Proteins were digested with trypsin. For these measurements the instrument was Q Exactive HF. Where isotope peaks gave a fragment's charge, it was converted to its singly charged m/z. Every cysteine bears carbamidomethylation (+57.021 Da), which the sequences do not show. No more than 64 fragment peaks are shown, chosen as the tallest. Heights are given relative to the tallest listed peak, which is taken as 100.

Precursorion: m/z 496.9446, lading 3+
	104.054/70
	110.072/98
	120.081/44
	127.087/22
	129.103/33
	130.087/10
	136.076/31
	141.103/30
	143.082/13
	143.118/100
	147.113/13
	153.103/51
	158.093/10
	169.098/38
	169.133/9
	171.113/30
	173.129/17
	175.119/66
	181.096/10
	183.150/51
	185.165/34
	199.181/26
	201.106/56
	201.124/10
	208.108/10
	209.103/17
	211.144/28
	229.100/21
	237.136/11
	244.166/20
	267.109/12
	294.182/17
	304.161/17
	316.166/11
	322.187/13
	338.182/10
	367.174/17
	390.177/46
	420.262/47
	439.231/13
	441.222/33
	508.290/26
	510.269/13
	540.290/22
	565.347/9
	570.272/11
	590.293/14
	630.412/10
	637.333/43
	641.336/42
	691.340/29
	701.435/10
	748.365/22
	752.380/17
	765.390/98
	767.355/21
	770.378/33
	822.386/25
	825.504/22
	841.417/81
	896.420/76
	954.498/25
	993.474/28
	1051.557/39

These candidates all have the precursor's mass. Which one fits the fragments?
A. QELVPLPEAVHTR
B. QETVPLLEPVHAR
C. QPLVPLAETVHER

Candidate C. b and y ions with a match: 1 for A, 1 for B and 9 for C.

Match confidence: near certain
Annotation:
Imm-H	110.07
y7	841.42
y1	175.12
b4-H2O	420.26
y5	641.34
y9	1051.56
y6	770.38
y3	441.22
y8	954.50
y4	540.29
y2	304.16
y6-H2O	752.38
y1-NH3	158.09
b2-H2O	208.11
b7-H2O	701.44
int TVH	338.18